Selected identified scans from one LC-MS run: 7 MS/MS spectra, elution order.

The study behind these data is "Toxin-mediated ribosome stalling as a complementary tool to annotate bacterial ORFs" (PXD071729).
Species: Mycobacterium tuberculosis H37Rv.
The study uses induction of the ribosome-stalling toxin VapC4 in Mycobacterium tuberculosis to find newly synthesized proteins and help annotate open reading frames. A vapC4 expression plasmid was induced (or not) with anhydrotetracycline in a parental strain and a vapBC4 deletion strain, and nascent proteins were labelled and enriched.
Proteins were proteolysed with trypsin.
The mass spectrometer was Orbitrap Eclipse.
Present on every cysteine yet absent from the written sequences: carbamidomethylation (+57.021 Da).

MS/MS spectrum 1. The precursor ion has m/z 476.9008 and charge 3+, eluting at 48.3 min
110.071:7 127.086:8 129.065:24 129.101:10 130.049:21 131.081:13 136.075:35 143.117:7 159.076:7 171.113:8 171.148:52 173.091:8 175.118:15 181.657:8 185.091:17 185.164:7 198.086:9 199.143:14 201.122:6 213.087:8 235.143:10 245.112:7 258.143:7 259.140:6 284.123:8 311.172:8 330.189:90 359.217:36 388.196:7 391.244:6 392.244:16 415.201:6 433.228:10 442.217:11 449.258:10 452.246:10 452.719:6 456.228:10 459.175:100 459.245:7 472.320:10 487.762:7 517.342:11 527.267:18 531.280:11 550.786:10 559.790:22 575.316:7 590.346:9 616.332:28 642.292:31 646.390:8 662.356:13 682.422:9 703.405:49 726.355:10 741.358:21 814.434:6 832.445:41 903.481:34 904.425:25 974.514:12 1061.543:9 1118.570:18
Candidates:
1) DPAAAVYVDAGHSR, 0.99
Elemental formula: C61H93N19O21
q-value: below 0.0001
From protein: Glucanase (celA1, Q79G13)
Peak annotations:
110.071 7 imm. H
127.086 8 ?
129.065 24 ?
129.101 10 ?
130.049 21 ?
131.081 13 ?
136.075 35 imm. Y
143.117 7 ?
159.076 7 ?
171.113 8 ?
171.148 52 ?
173.091 8 ?
175.118 15 y1
181.657 8 ?
185.091 17 a2
185.164 7 ?
198.086 9 ?
199.143 14 ?
201.122 6 ?
213.087 8 b2
235.143 10 ?
245.112 7 ?
258.143 7 ?
259.140 6 ?
284.123 8 b3
311.172 8 ?
330.189 90 ?
359.217 36 ?
388.196 7 ?
391.244 6 ?
392.244 16 ?
415.201 6 ?
433.228 10 ?
442.217 11 ?
449.258 10 ?
452.246 10 ?
452.719 6 y8(2+)
456.228 10 y4
459.175 100 ?
459.245 7 ?
472.320 10 ?
487.762 7 ?
517.342 11 ?
527.267 18 y5
531.280 11 ?
550.786 10 ?
559.790 22 ?
575.316 7 ?
590.346 9 ?
616.332 28 ?
642.292 31 y6
646.390 8 ?
662.356 13 ?
682.422 9 ?
703.405 49 ?
726.355 10 ?
741.358 21 y7
814.434 6 ?
832.445 41 ?
903.481 34 ?
904.425 25 y8
974.514 12 ?
1061.543 9 ?
1118.570 18 ?
Probably co-isolated: VVLGSAAEGETIRK (3+, m/z 477.27): b2 199.14, y4 517.34, y5 646.39, y6 703.41, y7 832.45, y8 903.48, y11 1118.57

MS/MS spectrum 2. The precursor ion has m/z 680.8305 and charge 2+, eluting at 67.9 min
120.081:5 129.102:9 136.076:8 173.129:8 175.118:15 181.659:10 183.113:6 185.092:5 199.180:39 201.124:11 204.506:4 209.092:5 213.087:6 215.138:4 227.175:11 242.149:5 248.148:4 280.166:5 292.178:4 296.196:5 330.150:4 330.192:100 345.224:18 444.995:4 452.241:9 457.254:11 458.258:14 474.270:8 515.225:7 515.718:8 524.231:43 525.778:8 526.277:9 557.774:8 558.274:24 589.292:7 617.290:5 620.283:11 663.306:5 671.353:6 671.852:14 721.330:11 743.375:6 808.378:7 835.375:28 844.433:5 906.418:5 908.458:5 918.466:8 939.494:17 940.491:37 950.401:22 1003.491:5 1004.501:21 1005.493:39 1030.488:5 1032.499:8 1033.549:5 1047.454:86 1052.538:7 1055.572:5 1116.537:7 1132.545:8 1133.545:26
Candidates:
1) LSIPDNTCDLGR, 0.99
Elemental formula: C55H93N17O21S
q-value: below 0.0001
From protein: Transcriptional regulatory protein EmbR (embR, P9WGJ9)
Peak annotations:
120.081 5 ?
129.102 9 ?
136.076 8 ?
173.129 8 a2
175.118 15 y1
181.659 10 ?
183.113 6 b2-H2O
185.092 5 ?
199.180 39 ?
201.124 11 b2
204.506 4 ?
209.092 5 ?
213.087 6 ?
215.138 4 ?
227.175 11 ?
242.149 5 ?
248.148 4 ?
280.166 5 ?
292.178 4 ?
296.196 5 b3-H2O
330.150 4 ?
330.192 100 ?
345.224 18 y3
444.995 4 ?
452.241 9 ?
457.254 11 ?
458.258 14 ?
474.270 8 ?
515.225 7 y9-H2O(2+)
515.718 8 y9-NH3(2+)
524.231 43 y9(2+)
525.778 8 ?
526.277 9 ?
557.774 8 ?
558.274 24 ?
589.292 7 ?
617.290 5 ?
620.283 11 y5
663.306 5 ?
671.353 6 ?
671.852 14 ?
721.330 11 y6
743.375 6 ?
808.378 7 ?
835.375 28 y7
844.433 5 ?
906.418 5 ?
908.458 5 ?
918.466 8 ?
939.494 17 ?
940.491 37 ?
950.401 22 y8
1003.491 5 ?
1004.501 21 ?
1005.493 39 ?
1030.488 5 ?
1032.499 8 ?
1033.549 5 ?
1047.454 86 y9
1052.538 7 ?
1055.572 5 ?
1116.537 7 ?
1132.545 8 ?
1133.545 26 ?

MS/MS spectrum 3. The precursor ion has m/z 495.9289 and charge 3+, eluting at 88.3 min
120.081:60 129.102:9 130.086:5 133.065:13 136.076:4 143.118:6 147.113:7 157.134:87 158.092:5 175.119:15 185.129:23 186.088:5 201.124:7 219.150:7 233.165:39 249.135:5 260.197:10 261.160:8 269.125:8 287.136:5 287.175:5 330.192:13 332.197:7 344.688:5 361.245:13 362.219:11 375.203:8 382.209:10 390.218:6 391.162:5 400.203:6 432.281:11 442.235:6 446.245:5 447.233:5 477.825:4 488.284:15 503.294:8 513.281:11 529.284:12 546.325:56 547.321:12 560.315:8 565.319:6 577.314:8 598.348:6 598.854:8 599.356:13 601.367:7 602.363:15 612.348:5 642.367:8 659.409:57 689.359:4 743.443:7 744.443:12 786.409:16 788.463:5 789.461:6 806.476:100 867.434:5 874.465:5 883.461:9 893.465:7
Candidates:
1) VDFGALPPEINSAR, 0.90
Elemental formula: C66H104N18O21
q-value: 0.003
Peak annotations:
120.081 60 imm. F
129.102 9 ?
130.086 5 ?
133.065 13 ?
136.076 4 ?
143.118 6 ?
147.113 7 ?
157.134 87 ?
158.092 5 y1-NH3
175.119 15 y1
185.129 23 ?
186.088 5 ?
201.124 7 ?
219.150 7 ?
233.165 39 ?
249.135 5 ?
260.197 10 ?
261.160 8 ?
269.125 8 ?
287.136 5 ?
287.175 5 ?
330.192 13 ?
332.197 7 ?
344.688 5 ?
361.245 13 ?
362.219 11 ?
375.203 8 ?
382.209 10 ?
390.218 6 ?
391.162 5 ?
400.203 6 ?
432.281 11 ?
442.235 6 y8(2+)
446.245 5 ?
447.233 5 y4
477.825 4 ?
488.284 15 ?
503.294 8 ?
513.281 11 ?
529.284 12 ?
546.325 56 ?
547.321 12 ?
560.315 8 y5
565.319 6 ?
577.314 8 ?
598.348 6 ?
598.854 8 ?
599.356 13 ?
601.367 7 ?
602.363 15 ?
612.348 5 ?
642.367 8 ?
659.409 57 ?
689.359 4 y6
743.443 7 ?
744.443 12 ?
786.409 16 y7
788.463 5 ?
789.461 6 ?
806.476 100 ?
867.434 5 ?
874.465 5 ?
883.461 9 y8
893.465 7 ?
Probably co-isolated: ALFINATLK (2+, m/z 495.80): y1 147.11, b2 185.13, y2 260.20, b3 332.20, y3 361.25, y4 432.28, y5 546.33, y6 659.41, y7 806.48

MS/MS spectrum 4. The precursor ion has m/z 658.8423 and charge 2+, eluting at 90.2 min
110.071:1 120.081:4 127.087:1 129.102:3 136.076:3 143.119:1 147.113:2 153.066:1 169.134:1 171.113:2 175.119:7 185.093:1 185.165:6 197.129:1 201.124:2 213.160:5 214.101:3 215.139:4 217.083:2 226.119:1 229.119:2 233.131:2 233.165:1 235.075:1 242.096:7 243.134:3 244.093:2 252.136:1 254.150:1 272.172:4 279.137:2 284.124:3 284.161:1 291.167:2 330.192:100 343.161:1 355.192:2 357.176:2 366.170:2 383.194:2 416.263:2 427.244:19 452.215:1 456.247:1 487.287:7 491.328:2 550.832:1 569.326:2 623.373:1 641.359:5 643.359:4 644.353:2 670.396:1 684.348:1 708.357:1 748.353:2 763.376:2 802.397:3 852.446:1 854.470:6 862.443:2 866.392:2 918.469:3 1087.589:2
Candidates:
1) VLLDQPADVSM(ox)L, 0.90
Elemental formula: C57H97N13O20S
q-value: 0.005
From protein: Hydroxylase (Rv3094c, O05773)
Peak annotations:
110.071 1 ?
120.081 4 ?
127.087 1 ?
129.102 3 ?
136.076 3 ?
143.119 1 ?
147.113 2 ?
153.066 1 ?
169.134 1 ?
171.113 2 ?
175.119 7 ?
185.093 1 ?
185.165 6 a2
197.129 1 ?
201.124 2 ?
213.160 5 b2
214.101 3 ?
215.139 4 y2-CH4SO
217.083 2 ?
226.119 1 ?
229.119 2 ?
233.131 2 ?
233.165 1 ?
235.075 1 ?
242.096 7 ?
243.134 3 ?
244.093 2 ?
252.136 1 ?
254.150 1 ?
272.172 4 ?
279.137 2 y2
284.124 3 ?
284.161 1 ?
291.167 2 ?
330.192 100 ?
343.161 1 ?
355.192 2 ?
357.176 2 ?
366.170 2 y3
383.194 2 ?
416.263 2 ?
427.244 19 ?
452.215 1 ?
456.247 1 ?
487.287 7 ?
491.328 2 ?
550.832 1 ?
569.326 2 b5
623.373 1 ?
641.359 5 ?
643.359 4 ?
644.353 2 ?
670.396 1 ?
684.348 1 ?
708.357 1 ?
748.353 2 y7
763.376 2 ?
802.397 3 ?
852.446 1 b8
854.470 6 ?
862.443 2 ?
866.392 2 ?
918.469 3 ?
1087.589 2 ?

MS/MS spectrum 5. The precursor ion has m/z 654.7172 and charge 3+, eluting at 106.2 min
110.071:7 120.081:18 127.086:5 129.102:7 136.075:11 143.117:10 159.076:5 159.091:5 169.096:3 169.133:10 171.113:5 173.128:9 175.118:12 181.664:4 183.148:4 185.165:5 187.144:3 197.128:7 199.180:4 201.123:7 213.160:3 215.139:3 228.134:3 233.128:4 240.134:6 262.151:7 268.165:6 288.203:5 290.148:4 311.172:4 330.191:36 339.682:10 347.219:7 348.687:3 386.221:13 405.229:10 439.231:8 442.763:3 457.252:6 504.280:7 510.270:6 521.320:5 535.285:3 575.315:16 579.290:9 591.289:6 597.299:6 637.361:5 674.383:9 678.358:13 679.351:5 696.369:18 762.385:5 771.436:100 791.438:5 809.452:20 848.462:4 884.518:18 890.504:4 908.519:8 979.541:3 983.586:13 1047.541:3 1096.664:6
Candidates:
1) AVPAAAQASVLVLPVAIESR, 0.95
Elemental formula: C88H152N24O26
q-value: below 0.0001
From protein: Probable acyl-CoA dehydrogenase FadE6 (fadE6, P95228)
Peak annotations:
110.071 7 ?
120.081 18 ?
127.086 5 ?
129.102 7 ?
136.075 11 ?
143.117 10 a2
159.076 5 int(AS)
159.091 5 ?
169.096 3 int(PA)
169.133 10 int(VP-CO)
171.113 5 b2
173.128 9 ?
175.118 12 y1
181.664 4 ?
183.148 4 ?
185.165 5 int(VL-CO)
187.144 3 ?
197.128 7 int(VP)
199.180 4 ?
201.123 7 ?
213.160 3 int(VL)
215.139 3 ?
228.134 3 ?
233.128 4 ?
240.134 6 int(PAA)
262.151 7 y2
268.165 6 b3
288.203 5 ?
290.148 4 ?
311.172 4 int(PAAA)
330.191 36 ?
339.682 10 ?
347.219 7 ?
348.687 3 ?
386.221 13 y7(2+)
405.229 10 ?
439.231 8 int(PAAAQ)
442.763 3 y8(2+)
457.252 6 ?
504.280 7 y4
510.270 6 int(PAAAQA)
521.320 5 ?
535.285 3 ?
575.315 16 y5
579.290 9 ?
591.289 6 ?
597.299 6 ?
637.361 5 ?
674.383 9 y6
678.358 13 ?
679.351 5 ?
696.369 18 ?
762.385 5 ?
771.436 100 y7
791.438 5 ?
809.452 20 ?
848.462 4 b10-H2O
884.518 18 y8
890.504 4 ?
908.519 8 ?
979.541 3 ?
983.586 13 y9
1047.541 3 ?
1096.664 6 y10

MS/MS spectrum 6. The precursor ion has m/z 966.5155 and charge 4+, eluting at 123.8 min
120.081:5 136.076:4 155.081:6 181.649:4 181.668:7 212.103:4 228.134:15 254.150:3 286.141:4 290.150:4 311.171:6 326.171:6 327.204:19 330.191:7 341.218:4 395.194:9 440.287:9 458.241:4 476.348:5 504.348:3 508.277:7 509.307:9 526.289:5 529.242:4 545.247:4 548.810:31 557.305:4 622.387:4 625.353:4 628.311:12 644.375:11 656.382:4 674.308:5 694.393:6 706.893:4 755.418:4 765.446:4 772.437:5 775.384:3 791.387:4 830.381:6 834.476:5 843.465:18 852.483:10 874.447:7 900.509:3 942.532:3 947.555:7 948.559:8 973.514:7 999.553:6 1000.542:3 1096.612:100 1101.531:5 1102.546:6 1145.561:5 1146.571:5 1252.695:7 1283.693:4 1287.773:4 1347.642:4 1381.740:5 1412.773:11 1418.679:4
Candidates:
1) VQVLPDLSIPGYPNVFVVGDMAAVEGVPGVAQGAIQGAK, 0.90
Elemental formula: C175H280N44O52S
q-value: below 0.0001
From protein: Type II NADH:quinone oxidoreductase Ndh (ndh, P95160)
Peak annotations:
120.081 5 imm. F
136.076 4 imm. Y
155.081 6 int(PG)
181.649 4 ?
181.668 7 ?
212.103 4 int(PN)
228.134 15 b2
254.150 3 int(GVP)
286.141 4 int(VEG)
290.150 4 ?
311.171 6 int(PNV)
326.171 6 int(LPD)
327.204 19 b3
330.191 7 ?
341.218 4 int(QVL)
395.194 9 ?
440.287 9 b4
458.241 4 int(PNVF)
476.348 5 ?
504.348 3 ?
508.277 7 ?
509.307 9 ?
526.289 5 int(PDLSI)
529.242 4 int(PGYPN)
545.247 4 ?
548.810 31 y12(2+)
557.305 4 int(PNVFV)
622.387 4 ?
625.353 4 ?
628.311 12 int(PGYPNV)
644.375 11 y7
656.382 4 ?
674.308 5 ?
694.393 6 ?
706.893 4 ?
755.418 4 y8-NH3
765.446 4 b7
772.437 5 y8
775.384 3 ?
791.387 4 ?
830.381 6 ?
834.476 5 b8-H2O
843.465 18 y9
852.483 10 b8
874.447 7 ?
900.509 3 ?
942.532 3 y10
947.555 7 b9-H2O
948.559 8 b9-NH3
973.514 7 ?
999.553 6 y11
1000.542 3 ?
1096.612 100 y12
1101.531 5 ?
1102.546 6 ?
1145.561 5 ?
1146.571 5 ?
1252.695 7 y14
1283.693 4 ?
1287.773 4 ?
1347.642 4 ?
1381.740 5 y15
1412.773 11 ?
1418.679 4 ?

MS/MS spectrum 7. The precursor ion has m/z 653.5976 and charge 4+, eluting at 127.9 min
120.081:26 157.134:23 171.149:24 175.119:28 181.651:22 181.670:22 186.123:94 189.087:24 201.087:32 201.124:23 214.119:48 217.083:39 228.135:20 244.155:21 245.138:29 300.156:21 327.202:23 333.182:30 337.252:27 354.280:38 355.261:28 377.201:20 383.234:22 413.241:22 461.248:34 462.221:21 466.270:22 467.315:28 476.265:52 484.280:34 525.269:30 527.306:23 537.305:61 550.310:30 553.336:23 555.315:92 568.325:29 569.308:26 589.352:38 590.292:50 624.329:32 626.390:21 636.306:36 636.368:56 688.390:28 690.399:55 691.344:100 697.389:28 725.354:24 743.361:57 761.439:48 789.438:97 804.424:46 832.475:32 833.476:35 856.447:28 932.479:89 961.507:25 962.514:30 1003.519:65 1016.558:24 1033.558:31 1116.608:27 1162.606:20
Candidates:
1) SELAAAEALAAQLNAALAGALTEQSAR, 0.90
Elemental formula: C110H187N33O40
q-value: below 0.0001
From protein: Chromosome partition protein Smc (smc, P9WGF3)
Peak annotations:
120.081 26 ?
157.134 23 ?
171.149 24 ?
175.119 28 y1
181.651 22 ?
181.670 22 ?
186.123 94 ?
189.087 24 a2
201.087 32 ?
201.124 23 ?
214.119 48 ?
217.083 39 b2
228.135 20 ?
244.155 21 ?
245.138 29 ?
300.156 21 ?
327.202 23 ?
333.182 30 ?
337.252 27 ?
354.280 38 ?
355.261 28 ?
377.201 20 ?
383.234 22 ?
413.241 22 ?
461.248 34 y4
462.221 21 ?
466.270 22 ?
467.315 28 ?
476.265 52 ?
484.280 34 ?
525.269 30 b6-H2O
527.306 23 ?
537.305 61 ?
550.310 30 ?
553.336 23 ?
555.315 92 ?
568.325 29 ?
569.308 26 ?
589.352 38 ?
590.292 50 y5
624.329 32 ?
626.390 21 ?
636.306 36 ?
636.368 56 ?
688.390 28 ?
690.399 55 ?
691.344 100 y6
697.389 28 ?
725.354 24 b8-H2O
743.361 57 b8
761.439 48 ?
789.438 97 ?
804.424 46 y7
832.475 32 ?
833.476 35 ?
856.447 28 b9
932.479 89 y9
961.507 25 ?
962.514 30 ?
1003.519 65 y10
1016.558 24 ?
1033.558 31 ?
1116.608 27 y11
1162.606 20 ?
Probably co-isolated: NVLADLAVEAEAATIVAMR (3+, m/z 653.02): b2 214.12, b3 327.20, y4 476.27, y5 589.35, y6 690.40, b7 697.39, y7 761.44, y8 832.48